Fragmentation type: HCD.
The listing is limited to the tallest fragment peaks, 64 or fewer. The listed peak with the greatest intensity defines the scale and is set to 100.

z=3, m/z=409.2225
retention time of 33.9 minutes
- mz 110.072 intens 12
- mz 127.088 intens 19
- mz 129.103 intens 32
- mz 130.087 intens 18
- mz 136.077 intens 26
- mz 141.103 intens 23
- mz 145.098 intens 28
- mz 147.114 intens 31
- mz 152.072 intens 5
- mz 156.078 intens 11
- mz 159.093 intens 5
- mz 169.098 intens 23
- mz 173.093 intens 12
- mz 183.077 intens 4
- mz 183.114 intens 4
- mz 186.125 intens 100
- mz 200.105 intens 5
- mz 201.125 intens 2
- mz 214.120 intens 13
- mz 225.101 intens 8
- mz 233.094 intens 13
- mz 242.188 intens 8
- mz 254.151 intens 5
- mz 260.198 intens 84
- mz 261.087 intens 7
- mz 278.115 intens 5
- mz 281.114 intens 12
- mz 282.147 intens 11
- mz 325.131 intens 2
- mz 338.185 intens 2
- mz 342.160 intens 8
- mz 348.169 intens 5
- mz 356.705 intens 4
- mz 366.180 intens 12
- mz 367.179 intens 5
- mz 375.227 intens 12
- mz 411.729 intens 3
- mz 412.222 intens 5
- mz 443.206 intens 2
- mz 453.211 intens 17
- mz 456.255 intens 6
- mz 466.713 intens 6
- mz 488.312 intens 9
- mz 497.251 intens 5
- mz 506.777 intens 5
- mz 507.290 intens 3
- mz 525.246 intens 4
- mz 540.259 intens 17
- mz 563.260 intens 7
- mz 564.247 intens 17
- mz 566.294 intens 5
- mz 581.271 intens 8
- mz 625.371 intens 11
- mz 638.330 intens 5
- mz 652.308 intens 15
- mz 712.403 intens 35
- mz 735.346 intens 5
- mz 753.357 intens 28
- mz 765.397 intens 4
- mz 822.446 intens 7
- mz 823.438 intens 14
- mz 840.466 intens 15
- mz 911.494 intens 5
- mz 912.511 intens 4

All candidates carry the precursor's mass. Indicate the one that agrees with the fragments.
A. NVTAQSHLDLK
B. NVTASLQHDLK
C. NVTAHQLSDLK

A, i.e. NVTAQSHLDLK.

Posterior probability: 99%
Peak annotations:
* 110.07 = immonium H
* 129.10 = y_1-H2O
* 130.09 = y_1-NH3
* 145.10 = internal TA-CO
* 147.11 = y_1
* 173.09 = internal TA
* 183.11 = internal VT-H2O
* 186.13 = a_2
* 200.11 = internal AQ
* 201.13 = internal VT
* 214.12 = b_2
* 225.10 = internal SH
* 242.19 = y_2-H2O
* 260.20 = y_2
* 338.19 = y_9^3
* 356.71 = y_6^2
* 366.18 = internal HLD
* 375.23 = y_3
* 411.73 = y_7-H2O^2
* 412.22 = y_7-NH3^2
* 453.21 = internal SHLD
* 456.26 = y_8^2
* 488.31 = y_4
* 506.78 = y_9^2
* 625.37 = y_5
* 712.40 = y_6
* 822.45 = y_7-H2O
* 823.44 = y_7-NH3
* 840.47 = y_7
* 911.49 = y_8